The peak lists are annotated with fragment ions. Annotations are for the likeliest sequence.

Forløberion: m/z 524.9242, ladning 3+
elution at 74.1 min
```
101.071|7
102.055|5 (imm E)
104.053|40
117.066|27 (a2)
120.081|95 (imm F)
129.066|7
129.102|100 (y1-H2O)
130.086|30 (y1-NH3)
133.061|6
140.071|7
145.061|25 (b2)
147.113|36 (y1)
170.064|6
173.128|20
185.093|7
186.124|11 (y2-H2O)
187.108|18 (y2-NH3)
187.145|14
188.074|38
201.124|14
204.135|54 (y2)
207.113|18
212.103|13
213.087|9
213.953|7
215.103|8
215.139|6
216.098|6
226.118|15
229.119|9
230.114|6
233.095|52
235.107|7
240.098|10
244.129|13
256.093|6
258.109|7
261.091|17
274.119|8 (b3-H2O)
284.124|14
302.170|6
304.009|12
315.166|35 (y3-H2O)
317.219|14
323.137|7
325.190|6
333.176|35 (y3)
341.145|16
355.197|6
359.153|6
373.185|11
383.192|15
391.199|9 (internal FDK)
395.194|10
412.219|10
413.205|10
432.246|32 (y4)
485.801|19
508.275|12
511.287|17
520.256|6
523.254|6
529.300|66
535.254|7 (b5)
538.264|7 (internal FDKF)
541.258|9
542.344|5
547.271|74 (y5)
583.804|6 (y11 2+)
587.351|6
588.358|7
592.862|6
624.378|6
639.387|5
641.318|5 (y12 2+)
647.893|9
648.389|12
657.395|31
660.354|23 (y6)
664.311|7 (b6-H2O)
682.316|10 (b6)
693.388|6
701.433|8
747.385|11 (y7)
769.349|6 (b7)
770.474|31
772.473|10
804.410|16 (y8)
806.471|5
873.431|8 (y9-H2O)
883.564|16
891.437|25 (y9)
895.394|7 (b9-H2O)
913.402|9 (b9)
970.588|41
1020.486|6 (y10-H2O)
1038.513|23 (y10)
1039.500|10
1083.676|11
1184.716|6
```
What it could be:
1) GSFDKFSGSLDVEGK	0.99
Mods: none
Elemental formula: C69H105N17O25
Monoisotopic mass: 1571.7468 Da
Matched intensity: 47%
Bond coverage: 13 of 14
Protein match: YceI-like domain protein (HCBAA847_0086, A0AAI8QF86)
Residues: 46-60
Precursor neutral mass: 1571.751 Da
Residues whose order the peaks leave open: G1-S2
Probable co-eluting peptide: MEQTLSIIKPDAVK, 3+, precursor 524.96. Ions: 261.091 b2; 317.219 y3; 529.300 y5; 657.395 y6; 770.474 y7; 883.564 y8; 970.588 y9; 1083.676 y10; 1184.716 y11

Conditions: The specimen is from Helicobacter cinaedi CCUG 18818 = ATCC BAA-847. Proteome of Helicobacter cinaedi strain BAA-847 was profiled under standard culture conditions and after 24 h infection of M1-type macrophages derived from donor blood, to find proteins linked to pathogenicity and foam cell formation. The sample: strain: ATCC BAA-847. The peptides result from digestion with trypsin. The experiment used Q Exactive HF as its mass spectrometer.